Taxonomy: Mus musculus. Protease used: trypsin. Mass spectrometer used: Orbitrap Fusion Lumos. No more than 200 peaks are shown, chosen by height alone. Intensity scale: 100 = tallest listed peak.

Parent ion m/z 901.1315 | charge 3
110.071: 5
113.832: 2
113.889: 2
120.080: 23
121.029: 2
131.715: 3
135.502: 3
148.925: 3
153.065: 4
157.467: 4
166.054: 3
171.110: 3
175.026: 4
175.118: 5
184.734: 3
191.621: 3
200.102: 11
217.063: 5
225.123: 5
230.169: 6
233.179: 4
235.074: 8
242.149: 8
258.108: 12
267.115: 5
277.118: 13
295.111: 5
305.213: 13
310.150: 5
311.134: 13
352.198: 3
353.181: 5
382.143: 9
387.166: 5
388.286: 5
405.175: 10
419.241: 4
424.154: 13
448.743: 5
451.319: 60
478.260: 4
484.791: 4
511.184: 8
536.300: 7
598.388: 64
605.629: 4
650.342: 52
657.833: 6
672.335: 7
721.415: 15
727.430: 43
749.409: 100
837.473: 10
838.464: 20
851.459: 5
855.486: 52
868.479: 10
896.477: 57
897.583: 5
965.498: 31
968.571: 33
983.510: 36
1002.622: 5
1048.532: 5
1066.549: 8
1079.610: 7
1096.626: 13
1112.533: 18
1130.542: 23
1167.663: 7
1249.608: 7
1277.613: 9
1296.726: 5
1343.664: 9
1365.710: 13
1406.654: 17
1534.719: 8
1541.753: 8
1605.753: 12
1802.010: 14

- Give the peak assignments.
  y1 451.319
y2 598.388
y3 727.430
y4 855.486
y5 968.571
y5++ 484.791
y6 1096.626
y7 1167.663
b3 536.300
b4 650.342
b5 749.409
b6 896.477
b7 983.510
b8 1130.542
b9 1277.613
b10 1406.654
b11 1534.719
b12 1605.753
y4-H2O 837.473
y4-NH3 838.464
y4-H2O++ 419.241
y6-NH3 1079.610
b7-H2O 965.498
b8-CH4SO 1066.549
b8-H2O 1112.533
b12-CH4SO 1541.753
a5 721.415
a6 868.479
internal-QA 200.102
internal-SM(+15.99)-H2O 217.063
internal-SM(+15.99) 235.074
internal-QI 242.149
internal-EQ 258.108
internal-M(+15.99)F-CO 267.115
internal-FE 277.118
internal-M(+15.99)F 295.111
internal-FSM(+15.99) 382.143
internal-FEQ-H2O 387.166
internal-FEQ 405.175
internal-M(+15.99)FE 424.154
internal-SM(+15.99)FE 511.184
imm F 120.080
cleaved tag 305.213

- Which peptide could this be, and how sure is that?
  1. (+304.21)-GSSNVFSM(+15.99)FEQAQIQEFK(+304.21)	0.99

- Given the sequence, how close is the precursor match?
  The m/z calculates to 901.1311, so the error is +0.5 ppm.